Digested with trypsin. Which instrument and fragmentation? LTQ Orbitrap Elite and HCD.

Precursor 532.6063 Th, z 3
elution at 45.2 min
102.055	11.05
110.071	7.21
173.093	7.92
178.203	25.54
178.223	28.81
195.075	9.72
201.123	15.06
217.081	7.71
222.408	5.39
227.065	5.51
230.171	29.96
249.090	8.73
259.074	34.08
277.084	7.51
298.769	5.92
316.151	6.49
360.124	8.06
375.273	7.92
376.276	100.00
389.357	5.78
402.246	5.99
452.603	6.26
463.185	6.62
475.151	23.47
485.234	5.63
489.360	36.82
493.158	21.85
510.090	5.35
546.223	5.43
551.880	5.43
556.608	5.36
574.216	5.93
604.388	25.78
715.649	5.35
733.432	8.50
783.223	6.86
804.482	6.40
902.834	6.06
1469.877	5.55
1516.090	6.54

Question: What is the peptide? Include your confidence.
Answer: [Acetyl]-SM[Oxidation]TDVLSAEDIK[TMT6plex]
Estimated probability: 99%

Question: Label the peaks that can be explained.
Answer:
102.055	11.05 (a1)
110.071	7.21 (?)
173.093	7.92 (?)
178.203	25.54 (?)
178.223	28.81 (?)
195.075	9.72 (?)
201.123	15.06 (internal-LS)
217.081	7.71 (internal-TD)
222.408	5.39 (?)
227.065	5.51 (?)
230.171	29.96 (intact tag)
249.090	8.73 (a2)
259.074	34.08 (b2-H2O)
277.084	7.51 (b2)
298.769	5.92 (?)
316.151	6.49 (internal-TDV)
360.124	8.06 (b3-H2O)
375.273	7.92 (?)
376.276	100.00 (y1)
389.357	5.78 (?)
402.246	5.99 (?)
452.603	6.26 (?)
463.185	6.62 (internal-M[Oxidation]TDV)
475.151	23.47 (b4-H2O)
485.234	5.63 (?)
489.360	36.82 (y2)
493.158	21.85 (b4)
510.090	5.35 (?)
546.223	5.43 (?)
551.880	5.43 (?)
556.608	5.36 (?)
574.216	5.93 (b5-H2O)
604.388	25.78 (y3)
715.649	5.35 (?)
733.432	8.50 (y4)
783.223	6.86 (?)
804.482	6.40 (?)
902.834	6.06 (?)
1469.877	5.55 (?)
1516.090	6.54 (?)

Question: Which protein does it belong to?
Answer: Parvalbumin alpha (Pvalb, P32848), residues 2 to 13.

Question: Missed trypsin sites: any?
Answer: None were missed.

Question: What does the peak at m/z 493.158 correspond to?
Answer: m/z 493.158 is due to b4, that is, the first 4 residues (SMTD), charge 1+.